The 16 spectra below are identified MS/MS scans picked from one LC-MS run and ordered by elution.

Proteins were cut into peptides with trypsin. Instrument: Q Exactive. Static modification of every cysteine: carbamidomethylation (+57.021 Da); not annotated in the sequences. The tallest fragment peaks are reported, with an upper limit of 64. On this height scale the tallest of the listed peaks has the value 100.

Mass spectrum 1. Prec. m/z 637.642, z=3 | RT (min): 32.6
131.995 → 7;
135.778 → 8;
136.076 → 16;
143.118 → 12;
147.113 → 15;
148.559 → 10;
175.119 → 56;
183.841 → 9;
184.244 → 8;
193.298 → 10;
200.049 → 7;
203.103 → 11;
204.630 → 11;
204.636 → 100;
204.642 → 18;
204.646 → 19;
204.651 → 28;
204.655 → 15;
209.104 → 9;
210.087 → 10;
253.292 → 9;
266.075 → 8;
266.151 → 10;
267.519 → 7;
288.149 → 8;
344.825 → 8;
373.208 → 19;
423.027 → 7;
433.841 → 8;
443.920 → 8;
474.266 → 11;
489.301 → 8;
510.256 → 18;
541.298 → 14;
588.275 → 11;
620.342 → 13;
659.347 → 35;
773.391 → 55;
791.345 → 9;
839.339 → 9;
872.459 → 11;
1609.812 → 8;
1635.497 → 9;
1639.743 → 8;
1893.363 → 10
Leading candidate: AHTHYTQEAVNGQAIDR
Certainty: fairly confident
Theoretical neutral mass: 1909.9031 Da
Marked peaks: 136.076 is Y immonium, 175.119 is y1, 209.104 is b2, 474.266 is y4, 659.347 is y6, 773.391 is y7, 872.459 is y8

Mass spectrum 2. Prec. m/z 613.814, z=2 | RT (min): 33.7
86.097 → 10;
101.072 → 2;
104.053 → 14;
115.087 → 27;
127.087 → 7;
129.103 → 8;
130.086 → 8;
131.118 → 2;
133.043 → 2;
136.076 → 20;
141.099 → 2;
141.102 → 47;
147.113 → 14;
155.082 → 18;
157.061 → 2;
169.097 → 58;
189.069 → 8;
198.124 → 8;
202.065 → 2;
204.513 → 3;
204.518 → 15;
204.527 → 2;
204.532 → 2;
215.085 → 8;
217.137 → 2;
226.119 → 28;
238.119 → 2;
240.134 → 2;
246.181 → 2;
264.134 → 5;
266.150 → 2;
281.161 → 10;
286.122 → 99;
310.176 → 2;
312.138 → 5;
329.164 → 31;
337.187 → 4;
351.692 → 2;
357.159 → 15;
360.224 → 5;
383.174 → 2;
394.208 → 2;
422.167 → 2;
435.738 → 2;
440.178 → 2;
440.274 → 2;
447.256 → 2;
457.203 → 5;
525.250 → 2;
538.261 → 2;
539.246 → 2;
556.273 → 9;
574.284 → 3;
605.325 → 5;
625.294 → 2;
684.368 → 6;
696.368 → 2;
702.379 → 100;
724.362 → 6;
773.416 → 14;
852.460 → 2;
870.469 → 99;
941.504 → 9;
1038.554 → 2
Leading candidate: MGPAPAPGTSNVK
Certainty: confident
Theoretical neutral mass: 1225.6125 Da
Marked peaks: 104.053 is M immonium, 127.087 is int(GP-CO), 129.103 is y1-H2O, 130.086 is y1-NH3, 141.102 is int(PA-CO), 147.113 is y1, 155.082 is int(GP), 169.097 is int(PA), 189.069 is b2, 226.119 is int(GPA), 240.134 is int(APA), 246.181 is y2, 266.150 is int(PAP), 286.122 is b3, 329.164 is a4, 337.187 is int(PAPA), 351.692 is y7²⁺, 357.159 is b4, 360.224 is y3, 435.738 is y9²⁺, 447.256 is y4, 457.203 is int(PGTSN), 525.250 is b6, 556.273 is int(PGTSNV), 605.325 is y6, 684.368 is y7-H2O, 702.379 is y7, 773.416 is y8, 852.460 is y9-H2O, 870.469 is y9, 941.504 is y10, 1038.554 is y11

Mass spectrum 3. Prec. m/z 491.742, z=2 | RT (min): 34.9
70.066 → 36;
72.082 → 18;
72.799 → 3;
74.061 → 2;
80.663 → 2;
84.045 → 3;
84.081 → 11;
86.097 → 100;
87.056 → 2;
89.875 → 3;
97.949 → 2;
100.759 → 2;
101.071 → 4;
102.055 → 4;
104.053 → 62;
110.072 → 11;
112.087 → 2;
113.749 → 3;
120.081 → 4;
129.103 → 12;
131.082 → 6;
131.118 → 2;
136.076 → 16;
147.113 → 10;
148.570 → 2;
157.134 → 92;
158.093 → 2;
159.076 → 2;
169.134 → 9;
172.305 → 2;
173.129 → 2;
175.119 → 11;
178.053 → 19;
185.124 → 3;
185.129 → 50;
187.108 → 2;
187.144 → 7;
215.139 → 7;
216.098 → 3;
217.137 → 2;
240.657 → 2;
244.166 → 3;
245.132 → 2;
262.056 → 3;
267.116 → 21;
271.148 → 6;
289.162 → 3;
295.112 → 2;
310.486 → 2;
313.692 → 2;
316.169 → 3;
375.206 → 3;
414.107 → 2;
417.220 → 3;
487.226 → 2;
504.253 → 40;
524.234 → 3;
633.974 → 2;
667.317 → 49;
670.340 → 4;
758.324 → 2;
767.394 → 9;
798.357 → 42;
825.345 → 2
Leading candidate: ALMYSQNR
Certainty: confident
Theoretical neutral mass: 981.4702 Da
Marked peaks: 84.045 is Q-NH3 immonium, 86.097 is L/I immonium, 87.056 is N immonium, 101.071 is Q immonium, 104.053 is M immonium, 112.087 is R-NH3 immonium, 136.076 is Y immonium, 157.134 is a2, 158.093 is y1-NH3, 175.119 is y1, 185.129 is b2, 216.098 is int(SQ), 217.137 is int(LM-CO), 245.132 is int(LM), 267.116 is int(MY-CO), 289.162 is y2, 295.112 is int(MY), 316.169 is b3, 417.220 is y3, 487.226 is y4-NH3, 504.253 is y4, 667.317 is y5, 798.357 is y6

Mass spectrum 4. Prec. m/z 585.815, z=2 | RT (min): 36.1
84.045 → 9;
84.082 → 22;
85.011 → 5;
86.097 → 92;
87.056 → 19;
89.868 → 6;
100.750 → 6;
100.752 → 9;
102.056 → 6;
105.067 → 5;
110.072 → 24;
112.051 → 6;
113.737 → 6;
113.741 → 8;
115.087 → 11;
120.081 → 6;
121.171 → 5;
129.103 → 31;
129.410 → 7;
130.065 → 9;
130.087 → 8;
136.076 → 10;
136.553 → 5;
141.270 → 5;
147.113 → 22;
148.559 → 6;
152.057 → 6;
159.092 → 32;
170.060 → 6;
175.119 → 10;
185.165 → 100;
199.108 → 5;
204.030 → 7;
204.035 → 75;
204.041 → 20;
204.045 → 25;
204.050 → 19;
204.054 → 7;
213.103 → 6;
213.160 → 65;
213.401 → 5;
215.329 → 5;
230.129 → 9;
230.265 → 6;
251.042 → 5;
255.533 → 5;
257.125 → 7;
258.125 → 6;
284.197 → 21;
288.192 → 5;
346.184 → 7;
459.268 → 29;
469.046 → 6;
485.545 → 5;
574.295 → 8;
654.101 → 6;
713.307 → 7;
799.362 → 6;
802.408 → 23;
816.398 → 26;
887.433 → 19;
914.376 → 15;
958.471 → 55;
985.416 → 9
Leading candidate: VLAANQDLGNR
Certainty: confident
Theoretical neutral mass: 1169.6153 Da
Marked peaks: 84.045 is Q-NH3 immonium, 86.097 is L/I immonium, 87.056 is N immonium, 175.119 is y1, 185.165 is a2, 213.160 is b2, 257.125 is int(AAN), 284.197 is b3, 346.184 is y3, 459.268 is y4, 574.295 is y5, 816.398 is y7, 887.433 is y8, 958.471 is y9

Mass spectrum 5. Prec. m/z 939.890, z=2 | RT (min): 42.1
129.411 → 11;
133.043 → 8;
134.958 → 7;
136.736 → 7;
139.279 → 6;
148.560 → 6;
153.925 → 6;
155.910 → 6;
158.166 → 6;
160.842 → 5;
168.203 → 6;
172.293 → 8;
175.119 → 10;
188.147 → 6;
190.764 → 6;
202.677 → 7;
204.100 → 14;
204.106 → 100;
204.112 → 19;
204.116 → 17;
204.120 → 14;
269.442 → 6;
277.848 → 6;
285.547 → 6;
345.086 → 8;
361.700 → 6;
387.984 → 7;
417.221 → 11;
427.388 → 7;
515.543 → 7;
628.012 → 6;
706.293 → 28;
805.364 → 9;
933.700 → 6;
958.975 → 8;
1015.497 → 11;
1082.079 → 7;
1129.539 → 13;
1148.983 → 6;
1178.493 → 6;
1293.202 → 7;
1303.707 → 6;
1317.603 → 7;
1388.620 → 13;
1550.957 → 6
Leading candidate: DSCQGDSGGPLVCEANGR
Certainty: fairly confident
Theoretical neutral mass: 1877.7632 Da
Marked peaks: 133.043 is C(cam) immonium, 175.119 is y1, 345.086 is b3-H2O, 417.221 is y4, 706.293 is y6, 805.364 is y7, 1015.497 is y9, 1129.539 is y11, 1388.620 is y14

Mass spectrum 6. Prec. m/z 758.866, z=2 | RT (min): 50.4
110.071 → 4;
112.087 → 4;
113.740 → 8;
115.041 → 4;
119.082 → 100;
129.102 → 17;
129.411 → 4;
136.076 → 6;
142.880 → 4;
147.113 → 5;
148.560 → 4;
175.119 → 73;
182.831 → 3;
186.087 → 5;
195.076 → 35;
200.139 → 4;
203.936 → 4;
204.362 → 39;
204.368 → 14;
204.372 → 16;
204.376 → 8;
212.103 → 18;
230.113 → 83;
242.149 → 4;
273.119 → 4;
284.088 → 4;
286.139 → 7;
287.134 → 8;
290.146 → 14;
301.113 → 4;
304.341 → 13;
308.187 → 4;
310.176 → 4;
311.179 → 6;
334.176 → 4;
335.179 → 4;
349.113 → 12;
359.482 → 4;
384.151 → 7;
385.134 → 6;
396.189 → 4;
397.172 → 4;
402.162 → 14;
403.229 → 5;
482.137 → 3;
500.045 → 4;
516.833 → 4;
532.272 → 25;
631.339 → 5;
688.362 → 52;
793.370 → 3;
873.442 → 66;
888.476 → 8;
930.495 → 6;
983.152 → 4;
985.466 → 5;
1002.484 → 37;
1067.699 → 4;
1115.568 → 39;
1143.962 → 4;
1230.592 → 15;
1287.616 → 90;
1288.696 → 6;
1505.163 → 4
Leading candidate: TQGDLENAGVEIDR
Certainty: confident
Theoretical neutral mass: 1515.7165 Da
Marked peaks: 112.087 is R-NH3 immonium, 175.119 is y1, 186.087 is int(QG), 212.103 is b2-H2O, 230.113 is b2, 273.119 is y2-NH3, 286.139 is int(GDL), 287.134 is b3, 290.146 is y2, 301.113 is int(QGD), 384.151 is b4-H2O, 385.134 is b4-NH3, 402.162 is b4, 403.229 is y3, 532.272 is y4, 631.339 is y5, 688.362 is y6, 873.442 is y8, 985.466 is b10, 1002.484 is y9, 1115.568 is y10, 1230.592 is y11, 1287.616 is y12

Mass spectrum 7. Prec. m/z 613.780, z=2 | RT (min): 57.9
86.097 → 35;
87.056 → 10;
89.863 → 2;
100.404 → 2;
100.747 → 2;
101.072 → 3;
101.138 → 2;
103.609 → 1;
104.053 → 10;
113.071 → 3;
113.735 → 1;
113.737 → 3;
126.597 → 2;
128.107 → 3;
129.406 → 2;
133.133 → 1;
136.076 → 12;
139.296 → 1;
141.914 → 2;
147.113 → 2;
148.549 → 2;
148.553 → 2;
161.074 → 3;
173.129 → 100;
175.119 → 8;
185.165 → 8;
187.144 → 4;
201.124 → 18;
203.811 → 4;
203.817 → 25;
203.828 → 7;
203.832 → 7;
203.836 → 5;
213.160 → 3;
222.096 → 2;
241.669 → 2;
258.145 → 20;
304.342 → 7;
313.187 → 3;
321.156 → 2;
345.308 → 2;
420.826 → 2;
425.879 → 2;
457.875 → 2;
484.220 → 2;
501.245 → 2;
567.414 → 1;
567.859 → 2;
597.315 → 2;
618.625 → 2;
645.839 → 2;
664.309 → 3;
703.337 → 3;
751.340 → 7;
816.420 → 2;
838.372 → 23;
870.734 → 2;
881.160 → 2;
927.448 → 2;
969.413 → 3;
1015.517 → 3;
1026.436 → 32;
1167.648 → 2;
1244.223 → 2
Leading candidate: SLGMSSYYYR
Certainty: confident
Theoretical neutral mass: 1225.5438 Da
Marked peaks: 86.097 is L/I immonium, 104.053 is M immonium, 136.076 is Y immonium, 173.129 is a2, 175.119 is y1, 201.124 is b2, 258.145 is b3, 321.156 is y2-NH3, 484.220 is y3-NH3, 501.245 is y3, 664.309 is y4, 751.340 is y5, 838.372 is y6, 969.413 is y7, 1026.436 is y8

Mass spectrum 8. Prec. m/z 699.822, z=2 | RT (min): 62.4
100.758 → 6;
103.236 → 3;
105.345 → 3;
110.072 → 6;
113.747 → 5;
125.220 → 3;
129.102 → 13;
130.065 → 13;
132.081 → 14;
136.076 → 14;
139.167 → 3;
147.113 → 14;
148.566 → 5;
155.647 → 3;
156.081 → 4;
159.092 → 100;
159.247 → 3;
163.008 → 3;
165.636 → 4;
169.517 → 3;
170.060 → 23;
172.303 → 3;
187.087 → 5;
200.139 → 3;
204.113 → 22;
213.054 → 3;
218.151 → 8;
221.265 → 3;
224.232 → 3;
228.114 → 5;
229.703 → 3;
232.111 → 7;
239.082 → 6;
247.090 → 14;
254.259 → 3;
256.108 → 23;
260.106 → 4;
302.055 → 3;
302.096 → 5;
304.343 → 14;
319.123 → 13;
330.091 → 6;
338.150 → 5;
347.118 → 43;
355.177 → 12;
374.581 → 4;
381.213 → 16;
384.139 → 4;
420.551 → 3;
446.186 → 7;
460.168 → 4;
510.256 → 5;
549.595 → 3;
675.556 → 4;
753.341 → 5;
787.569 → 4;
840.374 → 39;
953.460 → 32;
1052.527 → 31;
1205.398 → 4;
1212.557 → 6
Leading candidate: WCVLSDQEYAK
Certainty: confident
Theoretical neutral mass: 1397.6286 Da
Marked peaks: 129.102 is y1-H2O, 136.076 is Y immonium, 147.113 is y1, 159.092 is W immonium, 200.139 is y2-H2O, 218.151 is y2, 232.111 is int(CV-CO), 260.106 is int(CV), 319.123 is a2, 347.118 is b2, 381.213 is y3, 446.186 is b3, 460.168 is int(SDQE), 510.256 is y4, 753.341 is y6, 840.374 is y7, 953.460 is y8, 1052.527 is y9, 1212.557 is y10

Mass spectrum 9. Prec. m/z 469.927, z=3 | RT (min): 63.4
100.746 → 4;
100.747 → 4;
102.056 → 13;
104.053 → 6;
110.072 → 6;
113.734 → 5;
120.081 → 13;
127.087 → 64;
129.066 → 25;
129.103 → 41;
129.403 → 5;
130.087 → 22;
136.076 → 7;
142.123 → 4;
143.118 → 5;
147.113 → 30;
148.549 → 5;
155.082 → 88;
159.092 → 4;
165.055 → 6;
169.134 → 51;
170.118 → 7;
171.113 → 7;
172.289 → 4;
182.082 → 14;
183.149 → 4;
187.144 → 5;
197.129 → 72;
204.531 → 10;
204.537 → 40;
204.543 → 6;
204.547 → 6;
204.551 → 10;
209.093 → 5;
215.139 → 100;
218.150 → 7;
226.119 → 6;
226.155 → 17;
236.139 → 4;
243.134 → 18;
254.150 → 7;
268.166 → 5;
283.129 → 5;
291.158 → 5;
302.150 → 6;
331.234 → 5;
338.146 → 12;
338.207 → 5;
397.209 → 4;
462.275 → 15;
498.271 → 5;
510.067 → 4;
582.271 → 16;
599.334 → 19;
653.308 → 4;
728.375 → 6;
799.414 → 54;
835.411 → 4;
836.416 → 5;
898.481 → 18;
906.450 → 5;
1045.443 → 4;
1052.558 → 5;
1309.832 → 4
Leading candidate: EIIGPVAEHMLAK
Certainty: confident
Theoretical neutral mass: 1406.7592 Da
Marked peaks: 102.056 is a1, 104.053 is M immonium, 110.072 is H immonium, 129.103 is y1-H2O, 130.087 is y1-NH3, 147.113 is y1, 215.139 is a2, 218.150 is y2, 243.134 is b2, 254.150 is int(GPV), 268.166 is int(IGP), 331.234 is y3, 338.146 is int(AEH), 338.207 is b3-H2O, 397.209 is int(PVAE), 462.275 is y4, 498.271 is y9²⁺, 599.334 is y5, 728.375 is y6, 799.414 is y7, 898.481 is y8, 1052.558 is y10

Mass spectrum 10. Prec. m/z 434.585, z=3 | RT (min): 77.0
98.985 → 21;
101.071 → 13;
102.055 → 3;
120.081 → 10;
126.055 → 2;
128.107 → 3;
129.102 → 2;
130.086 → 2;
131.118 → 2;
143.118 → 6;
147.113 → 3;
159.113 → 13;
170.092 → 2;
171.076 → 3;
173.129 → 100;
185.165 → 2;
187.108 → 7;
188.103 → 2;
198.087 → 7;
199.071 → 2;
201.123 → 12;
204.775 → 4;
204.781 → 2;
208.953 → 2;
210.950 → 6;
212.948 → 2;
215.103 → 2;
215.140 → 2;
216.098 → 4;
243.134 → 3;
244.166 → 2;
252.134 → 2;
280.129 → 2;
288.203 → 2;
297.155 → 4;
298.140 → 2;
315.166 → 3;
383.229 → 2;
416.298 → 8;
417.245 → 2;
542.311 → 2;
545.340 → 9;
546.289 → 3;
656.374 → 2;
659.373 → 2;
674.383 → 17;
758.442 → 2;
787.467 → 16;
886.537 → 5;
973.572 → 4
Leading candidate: SQVTDLLKELR
Certainty: fairly confident
Alternatives: LSQSLVELEKR (doubtful)
Theoretical neutral mass: 1300.7351 Da
Marked peaks (best match): 101.071 is Q immonium, 102.055 is E immonium, 188.103 is a2, 198.087 is b2-H2O, 199.071 is b2-NH3, 216.098 is b2, 288.203 is y2, 297.155 is b3-H2O, 298.140 is b3-NH3, 315.166 is b3, 417.245 is y3, 545.340 is y4, 886.537 is y7

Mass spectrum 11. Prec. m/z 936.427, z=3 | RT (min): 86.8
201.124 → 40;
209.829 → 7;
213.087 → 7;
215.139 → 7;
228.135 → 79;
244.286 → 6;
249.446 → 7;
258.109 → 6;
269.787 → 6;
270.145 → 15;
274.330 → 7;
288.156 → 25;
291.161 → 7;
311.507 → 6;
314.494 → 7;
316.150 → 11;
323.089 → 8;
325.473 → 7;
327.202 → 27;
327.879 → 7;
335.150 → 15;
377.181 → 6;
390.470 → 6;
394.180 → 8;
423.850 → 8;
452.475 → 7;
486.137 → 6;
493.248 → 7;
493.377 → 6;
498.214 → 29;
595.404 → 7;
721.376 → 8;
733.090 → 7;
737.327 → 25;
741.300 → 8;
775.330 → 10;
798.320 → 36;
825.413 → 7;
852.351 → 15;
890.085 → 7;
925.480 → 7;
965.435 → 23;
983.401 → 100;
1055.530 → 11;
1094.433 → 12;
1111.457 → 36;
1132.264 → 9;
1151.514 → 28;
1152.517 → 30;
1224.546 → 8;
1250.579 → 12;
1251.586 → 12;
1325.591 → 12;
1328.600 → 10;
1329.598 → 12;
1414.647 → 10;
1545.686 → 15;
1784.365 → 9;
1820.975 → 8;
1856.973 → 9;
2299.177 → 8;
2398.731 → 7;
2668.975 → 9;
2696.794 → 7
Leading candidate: SISMTSFTQQEIETLQGQGNEYCR
Certainty: fairly confident
Theoretical neutral mass: 2806.2538 Da
Marked peaks: 201.124 is b2, 270.145 is b3-H2O, 288.156 is b3, 335.150 is y2, 377.181 is int(FTQ), 498.214 is y3, 741.300 is y5, 798.320 is y6, 965.435 is b9-H2O, 983.401 is y8, 1094.433 is y9-NH3, 1111.457 is y9, 1224.546 is y10, 1325.591 is y11
Further peaks fit a co-eluting peptide: VQVMYVWIDGTGESMR/2 at m/z 935.95, with 228.135 is b2, 327.202 is b3, 737.327 is y7, 852.351 is y8, 1151.514 is y10, 1250.579 is y11

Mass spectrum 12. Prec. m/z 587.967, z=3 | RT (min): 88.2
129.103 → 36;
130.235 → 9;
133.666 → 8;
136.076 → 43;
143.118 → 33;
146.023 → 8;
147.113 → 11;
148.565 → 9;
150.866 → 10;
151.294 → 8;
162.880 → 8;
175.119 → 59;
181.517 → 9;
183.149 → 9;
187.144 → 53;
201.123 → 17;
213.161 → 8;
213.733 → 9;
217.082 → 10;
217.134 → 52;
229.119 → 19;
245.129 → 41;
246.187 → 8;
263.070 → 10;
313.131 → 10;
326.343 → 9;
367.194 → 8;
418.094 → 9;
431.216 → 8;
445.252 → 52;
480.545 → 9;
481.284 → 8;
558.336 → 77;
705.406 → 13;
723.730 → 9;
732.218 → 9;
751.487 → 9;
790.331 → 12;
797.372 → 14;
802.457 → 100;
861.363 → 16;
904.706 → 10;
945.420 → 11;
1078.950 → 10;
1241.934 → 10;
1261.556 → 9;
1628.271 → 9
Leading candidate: AVDM(+15.99)ELDAVPFLGNVR
Certainty: fairly confident
Theoretical neutral mass: 1760.8767 Da
Marked peaks: 143.118 is a2, 175.119 is y1, 445.252 is y4, 558.336 is y5, 705.406 is y6, 790.331 is b7, 797.372 is b8-CH4SO, 802.457 is y7, 861.363 is b8

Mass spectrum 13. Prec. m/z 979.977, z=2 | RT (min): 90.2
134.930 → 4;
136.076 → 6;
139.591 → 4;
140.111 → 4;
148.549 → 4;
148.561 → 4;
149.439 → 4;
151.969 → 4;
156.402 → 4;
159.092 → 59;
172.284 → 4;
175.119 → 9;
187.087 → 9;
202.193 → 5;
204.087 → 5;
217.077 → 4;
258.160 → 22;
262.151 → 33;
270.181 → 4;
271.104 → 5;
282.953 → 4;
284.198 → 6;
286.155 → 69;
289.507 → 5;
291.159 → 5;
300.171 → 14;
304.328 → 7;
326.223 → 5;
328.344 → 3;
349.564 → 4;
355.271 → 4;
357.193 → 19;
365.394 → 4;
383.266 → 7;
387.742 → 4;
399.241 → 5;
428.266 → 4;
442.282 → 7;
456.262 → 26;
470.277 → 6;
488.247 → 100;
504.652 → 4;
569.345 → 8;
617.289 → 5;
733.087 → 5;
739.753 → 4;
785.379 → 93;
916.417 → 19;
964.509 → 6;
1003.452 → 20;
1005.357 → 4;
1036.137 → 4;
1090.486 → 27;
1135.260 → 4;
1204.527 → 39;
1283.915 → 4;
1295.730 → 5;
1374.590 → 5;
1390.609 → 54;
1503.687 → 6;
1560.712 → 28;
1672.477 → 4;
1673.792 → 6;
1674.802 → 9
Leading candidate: VWLGLWNSSMPAEPESR
Certainty: confident
Theoretical neutral mass: 1957.9356 Da
Marked peaks: 159.092 is W immonium, 175.119 is y1, 258.160 is a2, 262.151 is y2, 284.198 is int(LGL), 286.155 is b2, 300.171 is int(WL), 357.193 is int(WLG), 399.241 is b3, 428.266 is a4, 456.262 is b4, 470.277 is int(WLGL), 488.247 is y4, 569.345 is b5, 617.289 is y5, 785.379 is y7, 916.417 is y8, 1003.452 is y9, 1090.486 is y10, 1204.527 is y11, 1390.609 is y12, 1503.687 is y13, 1560.712 is y14, 1673.792 is y15, 1674.802 is y15 M+1

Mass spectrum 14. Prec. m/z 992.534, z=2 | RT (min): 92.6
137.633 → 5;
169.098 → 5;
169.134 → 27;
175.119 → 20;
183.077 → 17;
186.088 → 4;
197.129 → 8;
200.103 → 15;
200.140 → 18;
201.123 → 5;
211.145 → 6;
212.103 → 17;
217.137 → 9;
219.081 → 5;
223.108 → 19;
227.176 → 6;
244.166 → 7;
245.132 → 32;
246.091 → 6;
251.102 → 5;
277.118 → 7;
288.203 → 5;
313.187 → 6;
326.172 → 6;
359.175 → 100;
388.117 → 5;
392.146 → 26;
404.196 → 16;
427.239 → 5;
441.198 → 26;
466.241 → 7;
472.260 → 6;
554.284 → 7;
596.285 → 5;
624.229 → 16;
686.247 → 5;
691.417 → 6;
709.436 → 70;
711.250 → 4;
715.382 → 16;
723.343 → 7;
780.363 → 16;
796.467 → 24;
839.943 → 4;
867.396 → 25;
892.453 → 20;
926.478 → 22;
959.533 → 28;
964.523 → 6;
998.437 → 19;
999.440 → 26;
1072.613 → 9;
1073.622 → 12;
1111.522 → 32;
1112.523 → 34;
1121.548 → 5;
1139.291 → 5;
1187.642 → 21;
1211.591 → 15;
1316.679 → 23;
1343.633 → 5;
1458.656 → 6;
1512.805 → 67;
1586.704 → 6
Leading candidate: IMNLPVEDIYSPPINIR
Certainty: confident
Theoretical neutral mass: 1983.0499 Da
Marked peaks: 169.134 is int(PV-CO), 175.119 is y1, 197.129 is int(PV), 211.145 is int(LP), 217.137 is a2, 223.108 is int(YS-CO), 245.132 is b2, 246.091 is int(MN), 251.102 is int(YS), 288.203 is y2, 326.172 is int(PVE), 359.175 is b3, 441.198 is int(PVED), 472.260 is b4, 554.284 is int(PVEDI), 709.436 is y6, 796.467 is y7, 959.533 is y8, 1072.613 is y9, 1187.642 is y10, 1316.679 is y11, 1512.805 is y13

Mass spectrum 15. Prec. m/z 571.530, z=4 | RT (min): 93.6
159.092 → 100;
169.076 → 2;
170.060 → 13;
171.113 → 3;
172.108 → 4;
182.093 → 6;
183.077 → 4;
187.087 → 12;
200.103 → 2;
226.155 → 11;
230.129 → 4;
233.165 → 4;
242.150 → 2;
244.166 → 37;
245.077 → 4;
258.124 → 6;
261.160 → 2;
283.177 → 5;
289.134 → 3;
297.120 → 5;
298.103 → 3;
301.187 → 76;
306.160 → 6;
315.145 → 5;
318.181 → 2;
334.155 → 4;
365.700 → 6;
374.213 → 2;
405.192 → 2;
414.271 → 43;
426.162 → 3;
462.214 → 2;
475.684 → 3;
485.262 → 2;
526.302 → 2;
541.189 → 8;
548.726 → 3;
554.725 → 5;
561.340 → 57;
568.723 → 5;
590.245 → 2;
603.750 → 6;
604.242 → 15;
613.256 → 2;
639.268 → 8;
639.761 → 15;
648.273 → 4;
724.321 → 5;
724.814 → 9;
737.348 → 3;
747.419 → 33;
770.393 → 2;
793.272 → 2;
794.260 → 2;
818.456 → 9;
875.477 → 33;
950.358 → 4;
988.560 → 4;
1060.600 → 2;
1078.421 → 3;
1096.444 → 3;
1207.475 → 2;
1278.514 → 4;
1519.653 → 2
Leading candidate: QADEDHDRWAALGAWFLGPK
Certainty: fairly confident
Theoretical neutral mass: 2282.0869 Da
Marked peaks: 159.092 is W immonium, 171.113 is int(LG), 172.108 is a2, 182.093 is b2-H2O, 183.077 is b2-NH3, 200.103 is b2, 226.155 is y2-H2O, 230.129 is int(WA-CO), 233.165 is int(FL-CO), 242.150 is int(ALG), 244.166 is y2, 245.077 is int(DE), 258.124 is int(WA), 261.160 is int(FL), 283.177 is y3-H2O, 297.120 is b3-H2O, 298.103 is b3-NH3, 301.187 is y3, 306.160 is int(WF-CO), 315.145 is int(GAW), 318.181 is int(FLG), 334.155 is int(WF), 365.700 is y6-NH3²⁺, 374.213 is y6²⁺, 405.192 is int(AWF), 414.271 is y4, 426.162 is b4-H2O, 462.214 is int(GAWF), 475.684 is b8-NH3²⁺, 485.262 is int(RWAA), 541.189 is b5-H2O, 561.340 is y5, 568.723 is b9-NH3²⁺, 603.750 is b10-H2O²⁺, 604.242 is b10-NH3²⁺, 639.268 is b11-H2O²⁺, 639.761 is b11-NH3²⁺, 648.273 is b11²⁺, 724.321 is b13-H2O²⁺, 724.814 is b13-NH3²⁺, 747.419 is y6, 793.272 is b7-H2O, 794.260 is b7-NH3, 818.456 is y7, 875.477 is y8, 950.358 is b8-NH3, 988.560 is y9, 1207.475 is b10-NH3, 1278.514 is b11-NH3, 1519.653 is b14-NH3

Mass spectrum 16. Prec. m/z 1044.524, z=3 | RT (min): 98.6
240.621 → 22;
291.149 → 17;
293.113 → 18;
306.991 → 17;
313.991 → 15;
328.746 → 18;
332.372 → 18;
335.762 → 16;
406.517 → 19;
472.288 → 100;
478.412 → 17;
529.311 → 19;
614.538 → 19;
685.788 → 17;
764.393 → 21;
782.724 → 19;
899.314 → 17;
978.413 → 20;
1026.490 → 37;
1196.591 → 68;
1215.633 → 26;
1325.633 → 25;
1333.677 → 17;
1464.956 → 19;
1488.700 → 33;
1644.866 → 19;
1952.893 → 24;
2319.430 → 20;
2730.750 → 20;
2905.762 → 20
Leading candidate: RTLSASAQASIEIDSLYEGIDFYEPISR
Certainty: fairly confident
Theoretical neutral mass: 3130.5459 Da
Marked peaks: 293.113 is int(YE), 472.288 is y4, 529.311 is b5, 764.393 is y6, 1026.490 is y8, 1196.591 is y10, 1215.633 is b12, 1325.633 is y11, 1488.700 is y12